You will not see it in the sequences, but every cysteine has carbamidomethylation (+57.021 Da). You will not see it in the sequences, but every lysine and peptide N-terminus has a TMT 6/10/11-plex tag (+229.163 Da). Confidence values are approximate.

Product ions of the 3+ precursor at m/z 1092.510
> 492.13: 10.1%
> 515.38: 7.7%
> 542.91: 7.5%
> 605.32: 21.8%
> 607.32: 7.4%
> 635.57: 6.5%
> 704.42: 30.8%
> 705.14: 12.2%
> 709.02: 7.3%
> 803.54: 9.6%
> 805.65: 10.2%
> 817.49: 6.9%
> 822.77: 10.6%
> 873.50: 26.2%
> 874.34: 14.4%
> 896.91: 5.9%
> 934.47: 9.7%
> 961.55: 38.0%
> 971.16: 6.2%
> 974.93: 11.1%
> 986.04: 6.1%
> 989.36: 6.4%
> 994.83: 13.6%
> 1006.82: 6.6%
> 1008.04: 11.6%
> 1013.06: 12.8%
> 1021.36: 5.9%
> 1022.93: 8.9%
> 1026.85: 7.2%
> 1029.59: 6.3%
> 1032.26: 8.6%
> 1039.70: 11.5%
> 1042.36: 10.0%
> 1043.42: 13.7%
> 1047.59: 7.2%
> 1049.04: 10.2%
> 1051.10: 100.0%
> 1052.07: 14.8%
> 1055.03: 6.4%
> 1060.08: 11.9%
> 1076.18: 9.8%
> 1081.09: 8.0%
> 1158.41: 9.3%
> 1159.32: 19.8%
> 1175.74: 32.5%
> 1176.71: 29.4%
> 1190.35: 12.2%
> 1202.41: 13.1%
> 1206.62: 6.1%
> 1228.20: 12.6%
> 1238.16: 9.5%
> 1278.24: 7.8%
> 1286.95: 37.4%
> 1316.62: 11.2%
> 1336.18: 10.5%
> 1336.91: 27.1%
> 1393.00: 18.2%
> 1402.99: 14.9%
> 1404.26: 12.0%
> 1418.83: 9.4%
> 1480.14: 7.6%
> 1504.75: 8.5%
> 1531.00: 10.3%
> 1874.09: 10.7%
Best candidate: M(ox)TEDM(ox)NDDGFSQIQNIDVSAVVIDAMR
Estimated confidence: confident
Mods: oxidation on M1 and oxidation on M5; Calculated monoisotopic mass: 3274.4995 Da; Explained intensity: 52%; Backbone bonds with an ion: 12 of 26; Protein: Methyltransferase type 11 domain-containing protein (PAPYR_6439, A0ABQ8UF84); Residues: 55-81; Precursor neutral mass: 3274.508 Da; Stretches of unproven order: M1-E3, D4-D8, G9-S11, N15-I16, D17-V18, S19-A20, D24-R27
Peak identities:
> 492.13: 10.1% y4
> 515.38: 7.7% none
> 542.91: 7.5% none
> 605.32: 21.8% y5
> 607.32: 7.4% b3
> 635.57: 6.5% none
> 704.42: 30.8% y6
> 705.14: 12.2% none
> 709.02: 7.3% none
> 803.54: 9.6% y7
> 805.65: 10.2% none
> 817.49: 6.9% none
> 822.77: 10.6% y15++
> 873.50: 26.2% b13++
> 874.34: 14.4% none
> 896.91: 5.9% none
> 934.47: 9.7% none
> 961.55: 38.0% y9
> 971.16: 6.2% none
> 974.93: 11.1% none
> 986.04: 6.1% none
> 989.36: 6.4% none
> 994.83: 13.6% b15++ or y18-H2O++
> 1006.82: 6.6% none
> 1008.04: 11.6% none
> 1013.06: 12.8% none
> 1021.36: 5.9% none
> 1022.93: 8.9% none
> 1026.85: 7.2% none
> 1029.59: 6.3% none
> 1032.26: 8.6% y19++
> 1039.70: 11.5% none
> 1042.36: 10.0% none
> 1043.42: 13.7% none
> 1047.59: 7.2% none
> 1049.04: 10.2% none
> 1051.10: 100.0% b16++
> 1052.07: 14.8% none
> 1055.03: 6.4% none
> 1060.08: 11.9% none
> 1076.18: 9.8% none
> 1081.09: 8.0% none
> 1158.41: 9.3% b18++
> 1159.32: 19.8% none
> 1175.74: 32.5% y11
> 1176.71: 29.4% y11 iso1
> 1190.35: 12.2% none
> 1202.41: 13.1% none
> 1206.62: 6.1% none
> 1228.20: 12.6% b20-H2O++
> 1238.16: 9.5% none
> 1278.24: 7.8% none
> 1286.95: 37.4% b21++
> 1316.62: 11.2% none
> 1336.18: 10.5% b22++
> 1336.91: 27.1% none
> 1393.00: 18.2% b23++
> 1402.99: 14.9% y13
> 1404.26: 12.0% none
> 1418.83: 9.4% none
> 1480.14: 7.6% none
> 1504.75: 8.5% b11
> 1531.00: 10.3% y14
> 1874.09: 10.7% none

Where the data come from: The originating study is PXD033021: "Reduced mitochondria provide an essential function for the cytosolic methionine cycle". Source species: Paratrimastix pyriformis. Sample conditions: material: cells; tmt channels: differential centrifugation subcellular fractions (LOPIT). The digestion used trypsin. Data were collected with CID fragmentation on Orbitrap Fusion. Fragment masses are of low resolution, good to about 0.5 m/z.